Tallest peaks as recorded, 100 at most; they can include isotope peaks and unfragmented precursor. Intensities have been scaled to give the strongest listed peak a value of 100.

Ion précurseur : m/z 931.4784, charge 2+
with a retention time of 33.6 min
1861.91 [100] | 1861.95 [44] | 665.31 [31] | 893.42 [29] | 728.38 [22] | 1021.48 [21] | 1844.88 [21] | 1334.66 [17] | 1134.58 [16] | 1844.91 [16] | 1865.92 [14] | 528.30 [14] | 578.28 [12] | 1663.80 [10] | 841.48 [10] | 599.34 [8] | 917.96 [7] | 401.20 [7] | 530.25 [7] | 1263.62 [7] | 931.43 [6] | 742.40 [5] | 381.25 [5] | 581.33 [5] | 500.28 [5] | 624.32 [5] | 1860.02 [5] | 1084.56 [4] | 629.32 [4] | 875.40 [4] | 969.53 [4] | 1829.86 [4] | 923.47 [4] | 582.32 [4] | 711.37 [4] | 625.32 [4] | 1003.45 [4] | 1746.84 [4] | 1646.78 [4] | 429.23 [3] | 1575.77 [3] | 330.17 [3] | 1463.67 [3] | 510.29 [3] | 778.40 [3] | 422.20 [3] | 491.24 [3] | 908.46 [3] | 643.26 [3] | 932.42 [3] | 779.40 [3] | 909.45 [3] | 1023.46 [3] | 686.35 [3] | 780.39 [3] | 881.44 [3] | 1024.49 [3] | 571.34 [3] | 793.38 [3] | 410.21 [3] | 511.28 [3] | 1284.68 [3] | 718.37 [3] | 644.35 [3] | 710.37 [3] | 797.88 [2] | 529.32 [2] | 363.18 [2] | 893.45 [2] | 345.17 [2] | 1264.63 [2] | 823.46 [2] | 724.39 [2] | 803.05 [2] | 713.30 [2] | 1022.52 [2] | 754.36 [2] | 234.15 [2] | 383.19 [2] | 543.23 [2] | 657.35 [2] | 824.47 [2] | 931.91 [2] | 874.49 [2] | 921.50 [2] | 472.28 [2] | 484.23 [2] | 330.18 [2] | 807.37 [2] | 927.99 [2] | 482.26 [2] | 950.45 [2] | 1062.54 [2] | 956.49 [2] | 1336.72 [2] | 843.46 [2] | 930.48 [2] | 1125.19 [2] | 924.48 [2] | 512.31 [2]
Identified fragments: y2 at 234.15 | y3 at 363.18 | y4 at 491.24 | y5 at 578.28 | y6 at 665.31 | y7 at 778.40 | y8 at 893.42 | y9 at 1021.48 | y10 at 1134.58 | y11 at 1263.62 | y12 at 1334.66 | y13 at 1463.67 | y15 at 1663.80 | b5 at 528.30 | b6 at 599.34 | b7 at 728.38 | b8 at 841.48 | b9 at 969.53 | b10 at 1084.56 | b12 at 1284.68 | y3-H2O at 345.17 | y8-H2O at 875.40 | y15-NH3 at 1646.78 | b4-H2O at 381.25 | b5-H2O at 510.29 | b6-H2O at 581.33 | b7-H2O at 710.37 | b8-H2O at 823.46 | prec at 1861.95 | int. SLE at 330.17 | int. SLEA at 401.20 | y7 M+1 at 779.40 | y7 M+2 at 780.39 | b8-H2O M+1 at 824.47 | y11 M+1 at 1264.63
Hits:
1) VVSLEAELQDISSQESK, probability 0.99
Elemental formula: C78H132N20O32
Error: +5.7 ppm
Intensity explained: 49%
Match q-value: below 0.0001
Precursor neutral mass: 1860.942 Da
Order taken from the database: S3-L4, S16-K17

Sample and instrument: The sample was sourced from Mus musculus. Proteins were digested with trypsin. Acquisition details: instrument Q Exactive HF, fragmentation CID.